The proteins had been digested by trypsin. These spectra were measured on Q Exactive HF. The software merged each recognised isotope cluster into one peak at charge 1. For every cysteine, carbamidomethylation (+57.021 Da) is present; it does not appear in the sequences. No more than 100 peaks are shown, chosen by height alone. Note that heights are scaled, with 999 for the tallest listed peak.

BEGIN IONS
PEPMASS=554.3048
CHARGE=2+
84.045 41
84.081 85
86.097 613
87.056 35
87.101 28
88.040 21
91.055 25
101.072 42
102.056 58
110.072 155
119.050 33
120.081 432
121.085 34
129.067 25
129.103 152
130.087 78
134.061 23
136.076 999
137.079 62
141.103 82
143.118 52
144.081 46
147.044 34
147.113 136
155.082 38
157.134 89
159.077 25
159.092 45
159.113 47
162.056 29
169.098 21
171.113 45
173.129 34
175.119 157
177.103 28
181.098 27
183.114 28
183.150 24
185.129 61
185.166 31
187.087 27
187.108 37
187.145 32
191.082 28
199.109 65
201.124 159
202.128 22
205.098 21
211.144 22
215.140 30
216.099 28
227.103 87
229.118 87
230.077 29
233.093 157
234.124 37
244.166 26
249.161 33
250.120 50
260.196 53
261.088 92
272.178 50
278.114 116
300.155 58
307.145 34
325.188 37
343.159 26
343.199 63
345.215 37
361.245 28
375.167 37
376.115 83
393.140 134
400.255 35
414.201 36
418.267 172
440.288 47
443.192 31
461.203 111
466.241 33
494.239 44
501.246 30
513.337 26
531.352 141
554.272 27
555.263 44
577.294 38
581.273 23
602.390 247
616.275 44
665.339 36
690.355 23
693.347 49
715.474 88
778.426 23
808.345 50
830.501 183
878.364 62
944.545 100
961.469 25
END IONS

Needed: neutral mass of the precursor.
It comes to 1106.595 Da, via (m/z − 1.00728) × 2.

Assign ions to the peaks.
y1 +K at 147.11; y2 +I at 260.20; y3 +T at 361.25; y4 +G at 418.27; y5 +I at 531.35; y6 +A at 602.39; y7 +L at 715.47; y8 +D at 830.50; y9 +N at 944.55; b2 +YN at 278.11; b3 +D at 393.14; b6 +LAI at 690.36; y1-H2O at 129.10; y1-NH3 at 130.09; y4-H2O at 400.26; y5-H2O at 513.34; b2-NH3 at 261.09; b3-NH3 at 376.12; a2 at 250.12; int(IG-CO) at 143.12; int(LA-CO) at 157.13; int(GT) at 159.08; int(IG) at 171.11; int(LA) at 185.13; int(TI-CO) at 187.15; int(DL-CO) at 201.12; int(TI) at 215.14; int(DL) at 229.12; int(ND) at 230.08; int(DLA) at 300.16; int(AIGT) at 343.20; int(NDLA) at 414.20; imm K-NH3 at 84.08; imm L/I at 86.10; imm N at 87.06; imm D at 88.04; imm Y at 136.08; imm L/I 13C at 87.10; imm Y 13C at 137.08; int(DL-CO) 13C at 202.13

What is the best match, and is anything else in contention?
1. YNDLAIGTIK - 0.99